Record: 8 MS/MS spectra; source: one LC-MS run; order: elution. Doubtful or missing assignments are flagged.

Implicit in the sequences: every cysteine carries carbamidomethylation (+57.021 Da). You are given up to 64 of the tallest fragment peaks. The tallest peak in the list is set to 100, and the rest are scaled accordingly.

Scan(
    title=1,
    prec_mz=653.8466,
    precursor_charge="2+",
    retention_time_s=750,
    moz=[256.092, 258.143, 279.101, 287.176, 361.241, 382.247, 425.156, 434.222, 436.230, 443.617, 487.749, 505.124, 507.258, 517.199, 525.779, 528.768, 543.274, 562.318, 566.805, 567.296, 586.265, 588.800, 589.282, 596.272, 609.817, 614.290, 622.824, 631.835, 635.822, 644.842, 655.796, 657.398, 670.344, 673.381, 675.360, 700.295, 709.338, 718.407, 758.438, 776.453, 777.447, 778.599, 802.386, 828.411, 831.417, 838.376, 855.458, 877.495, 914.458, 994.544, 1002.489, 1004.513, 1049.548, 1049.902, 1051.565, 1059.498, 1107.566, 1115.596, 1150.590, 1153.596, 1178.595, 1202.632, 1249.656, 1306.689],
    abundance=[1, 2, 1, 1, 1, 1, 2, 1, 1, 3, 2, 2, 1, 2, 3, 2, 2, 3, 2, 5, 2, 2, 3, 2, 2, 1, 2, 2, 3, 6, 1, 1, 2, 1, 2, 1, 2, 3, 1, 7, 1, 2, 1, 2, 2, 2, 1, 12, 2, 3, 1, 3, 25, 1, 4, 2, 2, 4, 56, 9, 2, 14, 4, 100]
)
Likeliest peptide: GVTGDTTIKEGTK, almost certain, 99%
Mods: none | Backbone bonds with an ion: 7 of 12
What each peak is:
- b3+, 258.143
- y4+, 434.222
- y5+, 562.318
- prec-H2O++, 644.842
- y7-H2O+, 758.438
- y7+, 776.453
- b9-H2O+, 855.458
- y8+, 877.495
- y10+, 1049.548
- y11+, 1150.590
- y12+, 1249.656

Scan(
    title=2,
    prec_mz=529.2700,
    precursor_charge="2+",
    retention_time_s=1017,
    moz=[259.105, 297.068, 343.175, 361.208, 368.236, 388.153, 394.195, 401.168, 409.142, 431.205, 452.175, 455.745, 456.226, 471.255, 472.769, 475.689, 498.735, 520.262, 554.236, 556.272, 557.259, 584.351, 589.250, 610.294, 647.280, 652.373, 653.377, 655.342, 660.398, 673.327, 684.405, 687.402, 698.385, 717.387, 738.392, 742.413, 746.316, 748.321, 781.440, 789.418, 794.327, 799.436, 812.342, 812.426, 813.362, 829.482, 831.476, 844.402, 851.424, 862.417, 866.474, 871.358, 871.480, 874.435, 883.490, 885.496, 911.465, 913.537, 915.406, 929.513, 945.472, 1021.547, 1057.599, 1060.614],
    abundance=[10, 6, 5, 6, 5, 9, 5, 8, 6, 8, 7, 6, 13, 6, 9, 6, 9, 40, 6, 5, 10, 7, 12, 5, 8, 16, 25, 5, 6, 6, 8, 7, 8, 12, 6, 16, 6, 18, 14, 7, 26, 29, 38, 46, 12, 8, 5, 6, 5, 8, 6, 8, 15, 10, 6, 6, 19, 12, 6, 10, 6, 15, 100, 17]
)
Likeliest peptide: EEFYKDVK, highly likely, 90%
Mods: none | Backbone bonds with an ion: 4 of 7
What each peak is:
- y3+, 361.208
- b3-H2O+, 388.153
- y7-H2O++, 455.745
- y7-NH3++, 456.226
- prec-H2O++, 520.262
- y5+, 652.373
- b6-H2O+, 794.327
- y6+, 799.436
- b6+, 812.342
- y7-NH3+, 911.465

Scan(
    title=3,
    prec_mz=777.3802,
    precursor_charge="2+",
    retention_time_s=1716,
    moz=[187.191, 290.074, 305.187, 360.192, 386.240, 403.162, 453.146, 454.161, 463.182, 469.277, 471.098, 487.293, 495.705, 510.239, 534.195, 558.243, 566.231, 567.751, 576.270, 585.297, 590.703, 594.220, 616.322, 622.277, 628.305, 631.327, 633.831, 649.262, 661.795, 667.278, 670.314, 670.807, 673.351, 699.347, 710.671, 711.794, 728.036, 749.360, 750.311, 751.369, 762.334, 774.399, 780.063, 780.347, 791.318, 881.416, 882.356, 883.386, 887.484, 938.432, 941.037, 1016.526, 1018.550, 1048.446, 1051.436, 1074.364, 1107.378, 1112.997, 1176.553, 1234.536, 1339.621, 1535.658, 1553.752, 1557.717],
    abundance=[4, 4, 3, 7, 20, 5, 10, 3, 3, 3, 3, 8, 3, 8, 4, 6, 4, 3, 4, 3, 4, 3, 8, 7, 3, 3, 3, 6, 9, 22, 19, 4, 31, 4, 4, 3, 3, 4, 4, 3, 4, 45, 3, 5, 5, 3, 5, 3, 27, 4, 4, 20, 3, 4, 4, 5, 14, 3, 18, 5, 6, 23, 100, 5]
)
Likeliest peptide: ITYCEITGETPAAK, almost certain, 99%
Mods: only the fixed ones | Backbone bonds with an ion: 9 of 13
What each peak is:
- b3-H2O+, 360.192
- y4+, 386.240
- int CEI, 403.162
- int YCE, 453.146
- y5-H2O+, 469.277
- y5+, 487.293
- int YCEI, 566.231
- y6+, 616.322
- b5-H2O+, 649.262
- y12-NH3++, 661.795
- b5+, 667.278
- y12++, 670.314
- y7+, 673.351
- y8+, 774.399
- b7+, 881.416
- y9+, 887.484
- b8+, 938.432
- y10+, 1016.526
- y11+, 1176.553
- y12+, 1339.621
- prec+, 1553.752

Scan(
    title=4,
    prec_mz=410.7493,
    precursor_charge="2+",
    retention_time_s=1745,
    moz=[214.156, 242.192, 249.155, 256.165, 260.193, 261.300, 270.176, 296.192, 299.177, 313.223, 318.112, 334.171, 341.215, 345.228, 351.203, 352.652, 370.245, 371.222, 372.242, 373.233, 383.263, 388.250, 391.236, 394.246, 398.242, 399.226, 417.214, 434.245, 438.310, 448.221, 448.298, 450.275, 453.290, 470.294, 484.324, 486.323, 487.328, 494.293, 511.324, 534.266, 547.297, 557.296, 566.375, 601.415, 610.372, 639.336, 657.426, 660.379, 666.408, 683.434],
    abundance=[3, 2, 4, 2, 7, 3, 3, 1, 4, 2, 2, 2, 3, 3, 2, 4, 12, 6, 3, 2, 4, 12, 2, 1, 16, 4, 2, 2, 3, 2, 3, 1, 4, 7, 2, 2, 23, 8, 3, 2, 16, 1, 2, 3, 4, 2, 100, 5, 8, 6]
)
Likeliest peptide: YGLVQIK, highly likely, 90%
Mods: none | Backbone bonds with an ion: 4 of 6
What each peak is:
- y2+, 260.193
- int GLV, 270.176
- b3+, 334.171
- int LVQ, 341.215
- y3-NH3+, 371.222
- y3+, 388.250
- y4-NH3+, 470.294
- y6+, 657.426

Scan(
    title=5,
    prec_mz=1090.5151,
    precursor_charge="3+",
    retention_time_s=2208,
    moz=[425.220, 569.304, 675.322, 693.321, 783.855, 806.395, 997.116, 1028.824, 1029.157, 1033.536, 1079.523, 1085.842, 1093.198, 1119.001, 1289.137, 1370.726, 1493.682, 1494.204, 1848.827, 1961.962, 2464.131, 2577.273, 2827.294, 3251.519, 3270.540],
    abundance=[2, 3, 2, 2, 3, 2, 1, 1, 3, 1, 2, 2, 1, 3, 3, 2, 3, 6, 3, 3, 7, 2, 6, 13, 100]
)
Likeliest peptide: NAVSASYLNISTSNPGQAPMHYGYVEYAHK, about even, 60%; alternatively something else, about even, 40%
What each peak is:
- b5-H2O+, 425.220
- b7-H2O+, 675.322
- b7+, 693.321
- b8+, 806.395
- y28+++, 1028.824
- y28+++ isotope, 1029.157
- b10+, 1033.536
- y20++, 1119.001
- y23++, 1289.137
- b28++, 1493.682
- y22+, 2464.131
- y25+, 2827.294

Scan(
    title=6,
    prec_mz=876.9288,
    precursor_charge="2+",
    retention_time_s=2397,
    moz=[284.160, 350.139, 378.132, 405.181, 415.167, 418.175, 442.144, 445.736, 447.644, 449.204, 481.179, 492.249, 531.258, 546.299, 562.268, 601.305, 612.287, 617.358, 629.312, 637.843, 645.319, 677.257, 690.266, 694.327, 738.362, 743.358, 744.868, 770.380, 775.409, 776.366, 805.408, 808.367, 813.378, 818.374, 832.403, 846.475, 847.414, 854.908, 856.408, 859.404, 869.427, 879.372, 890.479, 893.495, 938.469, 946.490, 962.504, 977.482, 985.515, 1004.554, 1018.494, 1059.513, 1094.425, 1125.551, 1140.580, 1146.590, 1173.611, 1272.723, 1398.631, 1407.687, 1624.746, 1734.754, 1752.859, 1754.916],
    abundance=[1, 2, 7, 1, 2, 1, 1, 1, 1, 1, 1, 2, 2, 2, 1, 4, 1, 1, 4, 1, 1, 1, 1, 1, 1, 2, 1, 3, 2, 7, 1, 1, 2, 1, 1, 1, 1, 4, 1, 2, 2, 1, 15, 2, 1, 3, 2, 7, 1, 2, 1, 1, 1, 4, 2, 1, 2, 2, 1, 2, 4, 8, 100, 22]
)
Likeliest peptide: TLYNHFPTLENFEK, about even, 60%; alternatively something else, about even, 40%
What each peak is:
- b4+, 492.249
- a5+, 601.305
- b5-NH3+, 612.287
- b5+, 629.312
- b6+, 776.366
- b7-NH3+, 856.408
- y8+, 977.482
- prec+, 1752.859

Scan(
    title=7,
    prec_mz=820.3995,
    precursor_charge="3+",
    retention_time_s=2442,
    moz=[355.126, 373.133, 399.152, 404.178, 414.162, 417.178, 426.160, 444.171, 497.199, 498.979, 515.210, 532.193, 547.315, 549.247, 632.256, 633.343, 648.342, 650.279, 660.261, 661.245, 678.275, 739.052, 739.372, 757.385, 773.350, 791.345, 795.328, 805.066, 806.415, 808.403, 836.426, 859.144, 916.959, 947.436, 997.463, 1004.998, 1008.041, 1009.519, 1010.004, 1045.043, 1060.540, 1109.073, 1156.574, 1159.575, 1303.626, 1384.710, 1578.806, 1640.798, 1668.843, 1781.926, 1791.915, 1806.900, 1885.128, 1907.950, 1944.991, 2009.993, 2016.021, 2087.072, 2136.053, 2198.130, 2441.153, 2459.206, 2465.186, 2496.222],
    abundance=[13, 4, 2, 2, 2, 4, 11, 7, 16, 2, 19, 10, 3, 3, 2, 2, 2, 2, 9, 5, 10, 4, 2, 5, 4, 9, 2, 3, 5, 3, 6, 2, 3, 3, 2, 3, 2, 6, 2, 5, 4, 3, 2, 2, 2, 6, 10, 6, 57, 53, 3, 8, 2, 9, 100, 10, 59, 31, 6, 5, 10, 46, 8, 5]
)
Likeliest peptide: EDQAAYIGVEVQGPFKPEYYR, highly likely, 90%
Mods: none | Backbone bonds with an ion: 8 of 20
What each peak is:
- b3-H2O+, 355.126
- b3+, 373.133
- b4-H2O+, 426.160
- b4+, 444.171
- b5-H2O+, 497.199
- b5+, 515.210
- a6+, 650.279
- b6-H2O+, 660.261
- b6-NH3+, 661.245
- b6+, 678.275
- b7-H2O+, 773.350
- b7+, 791.345
- y13++, 806.415
- b9+, 947.436
- y9+, 1156.574
- b12+, 1303.626
- y14+, 1668.843
- y15+, 1781.926
- y16+, 1944.991
- y17+, 2016.021
- y18+, 2087.072
- y19-NH3+, 2198.130
- prec+, 2459.206

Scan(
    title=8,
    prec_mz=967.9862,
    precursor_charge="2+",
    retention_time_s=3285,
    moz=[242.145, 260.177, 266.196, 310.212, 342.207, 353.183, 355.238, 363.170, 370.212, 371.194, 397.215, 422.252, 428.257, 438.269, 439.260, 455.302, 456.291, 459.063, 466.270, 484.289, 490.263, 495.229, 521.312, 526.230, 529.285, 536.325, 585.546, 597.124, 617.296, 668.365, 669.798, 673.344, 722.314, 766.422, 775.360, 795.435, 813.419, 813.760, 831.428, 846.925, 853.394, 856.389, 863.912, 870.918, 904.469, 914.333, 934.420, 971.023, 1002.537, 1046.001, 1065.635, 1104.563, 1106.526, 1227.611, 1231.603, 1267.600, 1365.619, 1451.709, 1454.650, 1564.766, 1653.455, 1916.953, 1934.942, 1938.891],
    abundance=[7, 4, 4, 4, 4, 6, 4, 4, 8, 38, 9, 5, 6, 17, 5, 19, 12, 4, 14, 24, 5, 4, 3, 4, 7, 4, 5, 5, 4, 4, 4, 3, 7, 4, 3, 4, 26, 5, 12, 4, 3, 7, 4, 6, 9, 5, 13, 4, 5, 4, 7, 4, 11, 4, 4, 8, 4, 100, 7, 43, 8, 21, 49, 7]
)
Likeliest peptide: GALELPSYGLFDAGFSYK, highly likely, 90%
Mods: none | Backbone bonds with an ion: 6 of 17
What each peak is:
- b4-H2O+, 353.183
- int AGFS, 363.170
- b4+, 371.194
- y3+, 397.215
- b5-H2O+, 466.270
- b7+, 668.365
- b8-H2O+, 813.419
- b8+, 831.428
- y8+, 934.420
- y11+, 1267.600
- y13+, 1451.709
- y14+, 1564.766

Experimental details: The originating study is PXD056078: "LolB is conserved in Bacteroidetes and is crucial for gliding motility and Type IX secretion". Sample origin: Flavobacterium johnsoniae. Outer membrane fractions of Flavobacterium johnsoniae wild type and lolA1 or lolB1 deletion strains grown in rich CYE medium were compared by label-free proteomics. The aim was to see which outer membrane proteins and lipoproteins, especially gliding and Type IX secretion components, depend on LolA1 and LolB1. Enzymatic digestion was performed using trypsin. The peptides were measured on timsTOF Pro.